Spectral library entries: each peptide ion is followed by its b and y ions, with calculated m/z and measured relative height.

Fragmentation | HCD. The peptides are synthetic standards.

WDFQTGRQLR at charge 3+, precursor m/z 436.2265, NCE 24
560.797 = 100% [y9++] | 503.283 = 49% [y8++] | 429.749 = 11% [y7++] | 365.720 = 4% [y6++] | 302.114 = 3% [b2]
315.196 = 2% [y5++] | 175.119 = 2% [y1] | 416.262 = 1% [y3] | 449.182 = 1% [b3] | 288.203 = 1% [y2]

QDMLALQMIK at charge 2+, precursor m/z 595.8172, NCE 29
703.417 = 100% [y6] | 632.380 = 46% [y5] | 947.542 = 36% [y8] | 816.501 = 33% [y7] | 147.113 = 33% [y1]
244.093 = 26% [b2] | 519.296 = 23% [y4] | 391.237 = 21% [y3] | 375.133 = 18% [b3] | 260.197 = 16% [y2]
1062.569 = 16% [y9]

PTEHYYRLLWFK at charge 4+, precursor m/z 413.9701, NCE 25
519.273 = 100% [y11+++] | 594.832 = 52% [y8++] | 513.300 = 33% [y7++] | 663.361 = 27% [y9++] | 587.306 = 26% [b9++]
233.108 = 23% [b4++] | 442.577 = 17% [y9+++] | 680.346 = 15% [b10++] | 147.113 = 12% [y1] | 465.209 = 12% [b4]
453.900 = 11% [b10+++] | 480.261 = 10% [y3] | 530.764 = 9% [b8++] | 294.181 = 8% [y2] | 396.890 = 7% [y8+++]
485.591 = 7% [y10+++] | 474.222 = 4% [b7++] | 391.873 = 3% [b9+++] | 431.769 = 3% [y6++] | 1173.605 = 3% [b9]
727.883 = 3% [y10++] | 328.150 = 3% [b3] | 199.108 = 2% [b2] | 314.640 = 2% [b5++] | 706.429 = 2% [y5]
316.484 = 2% [b7+++] | 502.922 = 1% [b11+++] | 593.345 = 1% [y4] | 628.273 = 1% [b5] | 354.179 = 1% [b8+++]
1025.593 = 1% [y7] | 240.634 = 1% [y3++] | 1188.656 = 1% [y8] | 396.172 = 1% [b6++]

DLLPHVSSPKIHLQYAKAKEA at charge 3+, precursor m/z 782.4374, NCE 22
1002.555 = 100% [y18++] | 835.965 = 45% [y15++] | 229.118 = 41% [b2] | 719.414 = 23% [b13++] | 342.202 = 23% [b3]
885.499 = 19% [y16++] | 675.382 = 17% [b6] | 636.359 = 13% [y11++] | 579.817 = 13% [y10++] | 792.449 = 13% [y14++]
662.872 = 12% [b12++] | 954.029 = 10% [y17++] | 780.425 = 9% [y7] | 908.484 = 9% [y8] | 964.541 = 8% [b17++]
347.193 = 7% [y3] | 748.933 = 7% [y13++] | 1021.568 = 7% [y9] | 900.494 = 6% [b16++] | 576.314 = 6% [b5]
418.230 = 6% [y4] | 864.975 = 5% [b15++] | 1000.060 = 5% [b18++]

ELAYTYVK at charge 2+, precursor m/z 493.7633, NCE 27
744.393 = 100% [y6] | 510.292 = 99% [y4] | 673.356 = 69% [y5] | 409.245 = 22% [y3] | 147.113 = 20% [y1]
246.181 = 16% [y2] | 243.134 = 15% [b2] | 337.181 = 8% [y5++] | 372.700 = 8% [y6++] | 857.477 = 3% [y7]
314.171 = 2% [b3] | 429.242 = 2% [y7++] | 578.282 = 1% [b5]

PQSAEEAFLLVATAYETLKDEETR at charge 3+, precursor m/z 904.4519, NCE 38
534.252 = 100% [y4] | 1283.611 = 81% [y10] | 1354.649 = 81% [y11] | 276.167 = 73% [y2] | 991.505 = 69% [y8]
1120.548 = 66% [y9] | 777.374 = 63% [y6] | 649.279 = 53% [y5] | 226.119 = 48% [b2] | 890.458 = 33% [y7]
175.119 = 23% [y1] | 405.209 = 23% [y3] | 513.230 = 21% [b5] | 973.463 = 20% [b9] | 860.378 = 20% [b8]
313.151 = 19% [b3] | 677.828 = 16% [y11++] | 1526.733 = 16% [y13] | 384.188 = 13% [b4] | 496.256 = 9% [y8++]
560.778 = 7% [y9++] | 1086.547 = 7% [b10] | 389.190 = 5% [y6++]

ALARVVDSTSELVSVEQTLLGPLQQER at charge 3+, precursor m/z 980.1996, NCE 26
827.437 = 100% [y7] | 770.416 = 40% [y6] | 940.521 = 36% [y8] | 1341.737 = 14% [b13] | 706.381 = 12% [y12++]
943.497 = 10% [b18++] | 432.220 = 10% [y3] | 1053.605 = 9% [y9] | 175.119 = 8% [y1] | 1129.585 = 8% [b11]
1411.754 = 6% [y12] | 1242.669 = 6% [b12] | 671.372 = 6% [b13++] | 755.915 = 6% [y13++] | 565.296 = 6% [b11++]
621.838 = 5% [b12++] | 1000.542 = 5% [b10] | 725.430 = 5% [b7] | 1527.838 = 5% [b15] | 560.279 = 5% [y4]
304.162 = 5% [y2] | 1282.711 = 4% [y11] | 1154.653 = 4% [y10] | 714.888 = 3% [b14++] | 913.510 = 3% [b9]
610.404 = 3% [b6] | 185.128 = 2% [b2] | 812.462 = 2% [b8] | 828.944 = 2% [b16++] | 673.363 = 2% [y5]